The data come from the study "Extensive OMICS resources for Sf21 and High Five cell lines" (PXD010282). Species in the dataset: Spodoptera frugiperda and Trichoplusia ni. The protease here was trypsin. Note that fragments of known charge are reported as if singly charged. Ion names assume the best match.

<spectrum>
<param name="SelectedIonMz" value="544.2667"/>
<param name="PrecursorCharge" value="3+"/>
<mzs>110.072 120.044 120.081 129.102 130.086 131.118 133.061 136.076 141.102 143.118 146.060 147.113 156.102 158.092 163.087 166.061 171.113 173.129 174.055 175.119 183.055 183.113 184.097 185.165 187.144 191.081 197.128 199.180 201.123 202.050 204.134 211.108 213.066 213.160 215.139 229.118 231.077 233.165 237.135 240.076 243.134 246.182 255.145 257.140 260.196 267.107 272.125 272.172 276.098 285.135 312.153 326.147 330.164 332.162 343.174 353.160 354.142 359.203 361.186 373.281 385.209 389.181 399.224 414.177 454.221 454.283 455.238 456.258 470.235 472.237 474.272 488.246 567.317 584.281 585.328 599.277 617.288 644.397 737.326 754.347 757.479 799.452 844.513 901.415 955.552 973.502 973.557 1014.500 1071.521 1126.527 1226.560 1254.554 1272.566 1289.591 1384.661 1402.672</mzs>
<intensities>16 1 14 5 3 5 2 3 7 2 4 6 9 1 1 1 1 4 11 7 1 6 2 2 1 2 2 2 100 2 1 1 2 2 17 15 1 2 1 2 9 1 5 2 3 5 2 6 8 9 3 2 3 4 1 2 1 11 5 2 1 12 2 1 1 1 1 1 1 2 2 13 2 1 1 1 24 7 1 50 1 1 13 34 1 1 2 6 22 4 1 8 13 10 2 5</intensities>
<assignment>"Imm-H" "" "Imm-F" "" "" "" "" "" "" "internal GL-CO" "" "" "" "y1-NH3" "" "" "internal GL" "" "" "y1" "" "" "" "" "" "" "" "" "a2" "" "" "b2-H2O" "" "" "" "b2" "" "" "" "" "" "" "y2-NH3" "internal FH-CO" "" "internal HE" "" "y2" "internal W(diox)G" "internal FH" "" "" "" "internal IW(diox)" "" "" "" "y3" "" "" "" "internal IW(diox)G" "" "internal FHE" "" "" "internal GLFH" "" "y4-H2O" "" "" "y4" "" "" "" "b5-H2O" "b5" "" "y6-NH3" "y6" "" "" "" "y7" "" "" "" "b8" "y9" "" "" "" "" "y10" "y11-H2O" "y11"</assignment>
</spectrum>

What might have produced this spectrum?
DIIW(diox)GLFHEESPR, fairly confident

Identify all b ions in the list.
b2, b5 and b8.